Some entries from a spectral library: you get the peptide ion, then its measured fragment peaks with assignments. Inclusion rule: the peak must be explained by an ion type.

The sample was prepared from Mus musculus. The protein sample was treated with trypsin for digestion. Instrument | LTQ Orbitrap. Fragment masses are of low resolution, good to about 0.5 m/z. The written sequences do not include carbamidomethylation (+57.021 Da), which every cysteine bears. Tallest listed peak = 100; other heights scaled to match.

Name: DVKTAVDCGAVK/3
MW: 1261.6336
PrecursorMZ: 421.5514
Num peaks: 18
187.05 21 a(2)
215.05 19 b(2)
267.87 6 y(5)^2
307.80 15 b(6)^2
325.11 24 y(6)^2 or b(3)-18
374.46 25 y(4)
375.35 4 y(4) iso1
509.61 4 b(10)^2
515.47 48 b(5)
516.49 11 b(5) iso1
524.79 100 y(10)^2
534.37 15 y(5)
535.54 4 y(5) iso1
549.87 8 b(11)-18^2
558.84 19 b(11)^2
614.46 14 b(6)
649.39 64 y(6)
650.30 15 y(6) iso1
Reliability: 99%